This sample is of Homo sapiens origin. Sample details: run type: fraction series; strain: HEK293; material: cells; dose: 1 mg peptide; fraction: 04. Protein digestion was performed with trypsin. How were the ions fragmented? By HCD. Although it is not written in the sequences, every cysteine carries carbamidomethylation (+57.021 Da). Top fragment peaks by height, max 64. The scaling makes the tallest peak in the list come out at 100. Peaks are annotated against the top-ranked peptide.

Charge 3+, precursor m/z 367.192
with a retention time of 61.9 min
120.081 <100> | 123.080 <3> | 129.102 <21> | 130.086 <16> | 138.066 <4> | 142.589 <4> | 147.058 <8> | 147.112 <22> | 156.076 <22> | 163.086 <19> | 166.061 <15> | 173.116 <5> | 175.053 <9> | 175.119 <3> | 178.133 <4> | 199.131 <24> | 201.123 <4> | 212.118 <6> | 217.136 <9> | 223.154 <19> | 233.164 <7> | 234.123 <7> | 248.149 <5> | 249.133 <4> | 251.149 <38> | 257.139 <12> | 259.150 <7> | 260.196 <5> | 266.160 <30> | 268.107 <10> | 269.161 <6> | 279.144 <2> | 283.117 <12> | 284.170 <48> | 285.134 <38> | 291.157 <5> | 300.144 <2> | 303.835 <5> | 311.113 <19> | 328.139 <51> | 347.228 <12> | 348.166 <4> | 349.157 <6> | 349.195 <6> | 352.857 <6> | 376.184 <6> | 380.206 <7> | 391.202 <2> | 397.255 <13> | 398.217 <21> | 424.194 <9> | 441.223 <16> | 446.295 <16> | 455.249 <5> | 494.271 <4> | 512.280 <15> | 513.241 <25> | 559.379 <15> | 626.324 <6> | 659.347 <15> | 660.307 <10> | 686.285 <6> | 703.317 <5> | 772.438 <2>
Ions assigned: 147.112 [y1+], 284.170 [y2+], 142.589 [y2++], 397.255 [y3+], 199.131 [y3++], 512.280 [y4+], 659.347 [y5+], 772.438 [y6+], 455.249 [y7++], 303.835 [y7+++], 328.139 [b2+], 441.223 [b3+], 703.317 [b5+], 129.102 [y1-H2O+], 130.086 [y1-NH3+], 266.160 [y2-H2O+], 494.271 [y4-H2O+], 163.086 [a1+], 300.144 [a2+], 223.154 [internal HL-CO], 251.149 [internal HL], 376.184 [internal LFD], 398.217 [internal HLF], 513.241 [internal HLFD], 120.081 [F immonium]
Plausible peptides:
  (+43.01)-FHLFDIHK (0.99)
PTMs: carbamylation on the N-terminus
Chemical formula: C53H74N14O12
Bond coverage: 7 of 7
Organism: Homo sapiens